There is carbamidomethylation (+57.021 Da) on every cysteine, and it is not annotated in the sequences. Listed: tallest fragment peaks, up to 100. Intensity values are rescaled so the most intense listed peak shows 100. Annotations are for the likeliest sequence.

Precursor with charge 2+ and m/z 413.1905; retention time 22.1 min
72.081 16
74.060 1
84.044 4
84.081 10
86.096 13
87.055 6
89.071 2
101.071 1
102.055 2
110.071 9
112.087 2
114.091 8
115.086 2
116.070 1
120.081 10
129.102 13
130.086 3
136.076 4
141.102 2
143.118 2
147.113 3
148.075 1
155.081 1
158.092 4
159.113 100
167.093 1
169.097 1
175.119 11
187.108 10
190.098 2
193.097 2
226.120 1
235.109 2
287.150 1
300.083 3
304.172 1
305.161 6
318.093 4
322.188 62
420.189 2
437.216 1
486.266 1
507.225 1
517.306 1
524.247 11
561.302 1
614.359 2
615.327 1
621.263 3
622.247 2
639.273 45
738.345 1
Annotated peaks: y1 at 175.119; y2 at 322.188; y3 at 437.216; y4 at 524.247; y5 at 639.273; y6 at 738.345; b2 at 187.108; y1-NH3 at 158.092; y2-NH3 at 305.161; y3-NH3 at 420.189; y4-NH3 at 507.225; y5-H2O at 621.263; y5-NH3 at 622.247; b2-H2O at 169.097; a2 at 159.113; DSD-H2O internal at 300.083; DSD internal at 318.093; imm(V) at 72.081; imm(R-NH3) at 112.087; imm(F) at 120.081
Match: SVDSDFR
Posterior probability: 0.99
Other contenders: nothing close
Modifications: none | Formula: C34H52N10O14 | Monoisotopic mass: 824.3664 Da | Explained intensity: 74% | Backbone bonds with an ion: 6 of 6 | Measured neutral mass: 824.366 Da | Residues the ladder does not order: none

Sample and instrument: The sample is from Mus musculus. Sample details: material: keratinocytes; genotype: Cre-inducible TurboID-MAP3K1 transgenic. The enzyme used for digestion was trypsin. How were the spectra acquired? On Orbitrap Eclipse, using HCD.